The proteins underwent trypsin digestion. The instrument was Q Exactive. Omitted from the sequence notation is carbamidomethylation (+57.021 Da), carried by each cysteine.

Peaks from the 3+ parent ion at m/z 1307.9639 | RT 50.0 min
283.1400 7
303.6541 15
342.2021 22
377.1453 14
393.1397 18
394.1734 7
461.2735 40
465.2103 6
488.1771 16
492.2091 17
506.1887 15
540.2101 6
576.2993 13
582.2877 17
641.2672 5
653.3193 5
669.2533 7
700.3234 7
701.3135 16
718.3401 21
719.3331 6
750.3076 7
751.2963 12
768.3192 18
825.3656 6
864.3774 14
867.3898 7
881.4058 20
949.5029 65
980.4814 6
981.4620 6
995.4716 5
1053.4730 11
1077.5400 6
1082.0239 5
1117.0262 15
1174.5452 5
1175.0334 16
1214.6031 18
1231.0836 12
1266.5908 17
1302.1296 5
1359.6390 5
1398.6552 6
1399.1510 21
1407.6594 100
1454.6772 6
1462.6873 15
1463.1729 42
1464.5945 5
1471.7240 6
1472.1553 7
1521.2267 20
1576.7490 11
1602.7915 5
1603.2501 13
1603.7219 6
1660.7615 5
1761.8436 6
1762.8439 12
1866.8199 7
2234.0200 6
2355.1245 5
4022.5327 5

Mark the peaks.
y(4) (461.2735) | y(5) +D (576.2993) | y(8) +PYL (949.5029) | y(9) +Q (1077.5400) | y(10) +H (1214.6031) | y(13) +SFQ (1576.7490) | y(15) +AN (1761.8436) | y(17) 2+ +LD (995.4716) | y(20) 2+ +AGD (1117.0262) | y(21) 2+ +D (1174.5452) | y(22) 2+ +L (1231.0836) | y(23) 2+ +A (1266.5908) | y(24) 2+ +A (1302.1296) | y(26) 2+ +PN (1407.6594) | y(27) 2+ +Q (1471.7240) | y(28) 2+ +V (1521.2267) | y(29) 2+ +Y (1602.7915) | b(3) +VIE (342.2021) | b(6) +FND (718.3401) | b(7) +Y (881.4058) | b(8) +V (980.4814) | y(26)-H2O 2+ (1398.6552) | y(26)-NH3 2+ (1399.1510) | y(27)-H2O 2+ (1462.6873) | y(27)-NH3 2+ (1463.1729) | b(6)-H2O (700.3234) | b(6)-NH3 (701.3135) | b(7)-NH3 (864.3774) | internal-PNA (283.1400) | internal-FND (377.1453) | internal-NDY (393.1397) | internal-NDYV (492.2091) | internal-EFND (506.1887) | internal-FNDY (540.2101) | internal-PNAALD (582.2877) | y(15) isotope (1762.8439)

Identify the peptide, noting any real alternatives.
#1 VIEFNDYVQPNAALDAGDLDANSFQHQPYLDSQVK (confidence 0.99)

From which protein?
Lipoprotein (DF015_02655, A0AB74DE92, Burkholderia ubonensis), residues 62 to 96 (shared; other genes: 4).

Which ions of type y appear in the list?
y4, y5, y8, y9, y10, y13, y15, y17, y20, y21, y22, y23, y24, y26, y27, y28 and y29.

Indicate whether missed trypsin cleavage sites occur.
None present.